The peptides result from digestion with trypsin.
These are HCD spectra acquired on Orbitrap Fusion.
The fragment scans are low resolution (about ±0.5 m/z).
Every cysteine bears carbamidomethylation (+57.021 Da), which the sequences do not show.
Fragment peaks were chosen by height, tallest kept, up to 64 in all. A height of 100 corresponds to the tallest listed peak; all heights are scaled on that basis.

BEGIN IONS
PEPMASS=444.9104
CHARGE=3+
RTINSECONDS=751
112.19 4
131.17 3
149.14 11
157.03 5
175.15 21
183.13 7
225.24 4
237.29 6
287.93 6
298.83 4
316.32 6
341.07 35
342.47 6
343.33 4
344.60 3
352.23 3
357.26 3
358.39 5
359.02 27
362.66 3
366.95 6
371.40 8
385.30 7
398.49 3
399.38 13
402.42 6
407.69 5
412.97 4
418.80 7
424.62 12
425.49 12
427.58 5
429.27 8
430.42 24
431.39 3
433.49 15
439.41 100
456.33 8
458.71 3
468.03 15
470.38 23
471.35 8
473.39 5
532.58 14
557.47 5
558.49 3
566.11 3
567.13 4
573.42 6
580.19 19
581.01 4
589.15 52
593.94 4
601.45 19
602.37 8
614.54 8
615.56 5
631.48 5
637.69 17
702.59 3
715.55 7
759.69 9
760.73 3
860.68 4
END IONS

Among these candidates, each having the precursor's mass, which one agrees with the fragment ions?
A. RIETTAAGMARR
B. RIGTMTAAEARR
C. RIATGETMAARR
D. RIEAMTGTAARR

Selected: D, RIEAMTGTAARR.

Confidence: 99%
Ions assigned:
175.15 y1 +R
402.42 y3 +AR
473.39 y4 +A
237.29 y4^2
631.48 y6 +GT
316.32 y6^2
366.95 y7^2 +T
468.03 y9^2 +AM
532.58 y10^2 +E
589.15 y11^2 +I
399.38 b3 +RIE
470.38 b4 +A
601.45 b5 +M
702.59 b6 +T
860.68 b8 +GT
385.30 y3-NH3
456.33 y4-NH3
557.47 y5-NH3
715.55 y7-NH3
580.19 b11^2 or y11-H2O^2
471.35 b4 M+1
602.37 b5 M+1